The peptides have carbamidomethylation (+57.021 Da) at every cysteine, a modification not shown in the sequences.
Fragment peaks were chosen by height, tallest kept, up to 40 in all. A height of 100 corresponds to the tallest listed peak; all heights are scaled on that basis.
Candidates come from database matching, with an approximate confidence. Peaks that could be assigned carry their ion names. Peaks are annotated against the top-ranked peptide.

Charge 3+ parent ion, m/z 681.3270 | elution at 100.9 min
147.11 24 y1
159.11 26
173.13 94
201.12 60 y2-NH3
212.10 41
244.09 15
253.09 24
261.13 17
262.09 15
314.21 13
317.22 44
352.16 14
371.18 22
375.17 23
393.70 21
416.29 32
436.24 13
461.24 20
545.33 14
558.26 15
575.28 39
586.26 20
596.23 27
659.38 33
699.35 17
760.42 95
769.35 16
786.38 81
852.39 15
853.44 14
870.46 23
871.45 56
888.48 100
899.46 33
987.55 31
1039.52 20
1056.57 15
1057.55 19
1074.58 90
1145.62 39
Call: NAKDVVVSYYNFYNM(ox)AK
Est. probability: 50%
Measured neutral mass: 2040.959 Da
Another precursor seems to contribute: TVLM(ox)NPNIASVQTNEVGLK (3+, m/z 682.03): b3 314.21, y3 317.22, y4 416.29, b4 461.24, y5 545.33, b5 575.28, y7 760.42, b7 786.38, y8 888.48, b8 899.46, y9 987.55, y10 1074.58, y11 1145.62

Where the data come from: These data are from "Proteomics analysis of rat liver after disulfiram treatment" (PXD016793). The material is from Rattus norvegicus. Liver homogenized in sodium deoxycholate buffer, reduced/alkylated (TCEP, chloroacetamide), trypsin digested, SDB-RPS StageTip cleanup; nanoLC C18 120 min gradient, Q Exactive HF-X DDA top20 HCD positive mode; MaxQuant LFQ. Sample conditions: strain: Sprague-Dawley; material: liver; treatment: disulfiram; dose: 100 mg/kg body weight; medium: standard diet; time: 12 weeks. Enzyme used for proteolysis: trypsin. Fragmentation | HCD.